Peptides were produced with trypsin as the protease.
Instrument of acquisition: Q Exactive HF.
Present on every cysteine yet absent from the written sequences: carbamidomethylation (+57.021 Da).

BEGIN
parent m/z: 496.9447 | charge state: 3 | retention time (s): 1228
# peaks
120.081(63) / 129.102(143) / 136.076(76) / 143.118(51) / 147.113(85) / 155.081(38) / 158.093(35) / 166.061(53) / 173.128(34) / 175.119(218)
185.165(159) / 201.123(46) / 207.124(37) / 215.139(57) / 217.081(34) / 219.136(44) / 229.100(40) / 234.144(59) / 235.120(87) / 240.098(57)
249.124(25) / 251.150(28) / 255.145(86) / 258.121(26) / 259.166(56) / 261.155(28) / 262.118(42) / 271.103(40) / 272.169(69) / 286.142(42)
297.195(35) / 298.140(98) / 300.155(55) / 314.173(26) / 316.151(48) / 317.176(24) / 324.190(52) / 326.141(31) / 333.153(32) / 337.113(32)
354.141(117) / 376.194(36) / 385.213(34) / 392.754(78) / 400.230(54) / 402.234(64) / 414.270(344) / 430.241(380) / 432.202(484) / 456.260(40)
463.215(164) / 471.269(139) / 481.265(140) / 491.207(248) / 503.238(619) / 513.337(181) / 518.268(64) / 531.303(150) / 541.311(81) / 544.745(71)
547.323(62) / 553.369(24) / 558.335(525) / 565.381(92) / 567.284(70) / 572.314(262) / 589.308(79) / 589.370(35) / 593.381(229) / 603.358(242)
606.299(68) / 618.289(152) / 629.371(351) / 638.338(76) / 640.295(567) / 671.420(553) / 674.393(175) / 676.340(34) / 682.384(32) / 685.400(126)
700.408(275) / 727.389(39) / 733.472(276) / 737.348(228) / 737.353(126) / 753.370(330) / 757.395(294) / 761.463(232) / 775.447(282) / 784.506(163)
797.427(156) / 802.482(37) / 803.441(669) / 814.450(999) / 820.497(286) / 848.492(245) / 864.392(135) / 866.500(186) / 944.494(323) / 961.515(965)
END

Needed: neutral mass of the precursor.
Take the m/z, subtract 1.00728, multiply what remains by 3, and you get 1487.812 Da.

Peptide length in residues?
It contains 14 residues.

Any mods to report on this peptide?
Modifications to report: none.

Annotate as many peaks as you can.
mz,ion
175.119,y1
430.241,y4
558.335,y5
629.371,y6
700.408,y7
814.450,y8
961.515,y9
481.265,y9^2+
158.093,y1-NH3
541.311,y5-NH3
797.427,y8-NH3
944.494,y9-NH3
572.314,y11-H2O^2+
185.165,a2
298.140,internal-DTV-H2O
316.151,internal-DTV
333.153,internal-FNA
463.215,internal-DTVF
120.081,F immonium

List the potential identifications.
1. VIDTVFNAAKPASR	secure, 99%
Likely interfering peptide: RVIYAAELTAQPR, charge 3, m/z 496.62; its peaks: y2 272.169, y3 400.230, y4 471.269, b5 603.358, b6 674.393, y6 685.400, b7 803.441